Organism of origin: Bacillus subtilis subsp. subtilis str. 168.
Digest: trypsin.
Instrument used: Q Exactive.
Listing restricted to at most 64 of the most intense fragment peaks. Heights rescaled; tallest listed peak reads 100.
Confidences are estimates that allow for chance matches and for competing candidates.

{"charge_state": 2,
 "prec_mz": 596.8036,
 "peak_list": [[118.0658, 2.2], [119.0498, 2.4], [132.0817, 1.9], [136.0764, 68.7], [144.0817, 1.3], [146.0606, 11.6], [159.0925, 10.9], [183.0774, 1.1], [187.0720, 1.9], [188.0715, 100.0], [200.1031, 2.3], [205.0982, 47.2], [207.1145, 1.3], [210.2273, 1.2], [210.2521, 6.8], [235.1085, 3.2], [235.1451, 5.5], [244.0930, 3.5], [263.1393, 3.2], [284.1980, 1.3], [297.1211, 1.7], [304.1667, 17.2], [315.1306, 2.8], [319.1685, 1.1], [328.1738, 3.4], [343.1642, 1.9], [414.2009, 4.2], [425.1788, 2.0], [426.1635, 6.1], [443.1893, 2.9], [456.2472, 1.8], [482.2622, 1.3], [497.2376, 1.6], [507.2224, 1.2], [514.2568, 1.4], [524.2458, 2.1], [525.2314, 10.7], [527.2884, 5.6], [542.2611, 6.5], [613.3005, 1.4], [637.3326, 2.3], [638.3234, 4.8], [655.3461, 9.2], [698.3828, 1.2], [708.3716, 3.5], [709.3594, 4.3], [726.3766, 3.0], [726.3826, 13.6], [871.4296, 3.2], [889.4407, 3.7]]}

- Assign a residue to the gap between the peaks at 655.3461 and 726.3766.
  Spacing 71.0305 -> alanine (A), residue mass 71.0371.

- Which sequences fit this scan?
  QAGGEVLAYVW, high, 99%

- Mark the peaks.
  Imm-Y (136.0764) | y(1) (205.0982) | y(2) (304.1667) | Imm-W (159.0925) | b(6)-NH3 (525.2314) | b(7) (655.3461) | b(6) (542.2611) | b(5)-NH3 (426.1635) | int(YV-CO) (235.1451) | b(7)-NH3 (638.3234) | b(8)-NH3 (709.3594) | b(9) (889.4407) | int(GGE) (244.0930) | b(8)-H2O (708.3716) | int(YV) (263.1393) | int(AY) (235.1085) | b(9)-H2O (871.4296) | b(8) (726.3766) | b(5) (443.1893) | int(AGGE) (315.1306) | b(7)-H2O (637.3326) | b(2) (200.1031) | b(6)-H2O (524.2458) | b(5)-H2O (425.1788) | int(GGEV) (343.1642) | int(GE) (187.0720) | b(4)-NH3 (297.1211) | int(VLA) (284.1980) | int(AY-CO) (207.1145) | a(8) (698.3828) | b(2)-NH3 (183.0774)

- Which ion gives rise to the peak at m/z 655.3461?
  The identity of the m/z 655.3461 peak is b(7): the first 7 residues (QAGGEVL), charge 1+.